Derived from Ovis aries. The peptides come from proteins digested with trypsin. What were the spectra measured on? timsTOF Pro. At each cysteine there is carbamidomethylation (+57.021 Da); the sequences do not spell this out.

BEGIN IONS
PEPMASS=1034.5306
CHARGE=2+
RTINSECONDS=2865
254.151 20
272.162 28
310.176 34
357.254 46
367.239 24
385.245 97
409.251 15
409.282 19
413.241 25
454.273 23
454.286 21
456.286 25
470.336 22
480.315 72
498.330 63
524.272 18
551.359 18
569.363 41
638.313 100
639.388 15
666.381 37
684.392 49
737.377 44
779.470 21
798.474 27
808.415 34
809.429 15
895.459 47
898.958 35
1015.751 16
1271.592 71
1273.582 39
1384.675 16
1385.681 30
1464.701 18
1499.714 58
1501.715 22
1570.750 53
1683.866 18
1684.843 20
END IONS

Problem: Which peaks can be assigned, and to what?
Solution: y2 310.176 | y3 409.251 | y4 524.272 | y5 638.313 | y6 737.377 | y7 808.415 | y8 895.459 | y11 1271.592 | y12 1384.675 | y13 1499.714 | y14 1570.750 | y16(2+) 898.958 | b3 272.162 | b4 385.245 | b5 498.330 | b6 569.363 | b7 684.392 | b3-18 254.151 | b4-18 367.239 | b5-18 480.315 | b6-18 551.359 | b7-18 666.381 | b8-18 779.470 | a5 470.336 | int LLAD 413.241

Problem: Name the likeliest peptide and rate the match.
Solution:
* ATVLLADINDFSAVNDVYK (confidence 0.99)

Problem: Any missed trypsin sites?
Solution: Zero missed sites.

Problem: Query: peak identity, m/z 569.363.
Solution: The peak at m/z 569.363 is the ion b6, which here means the first 6 residues (ATVLLA), charge 1+.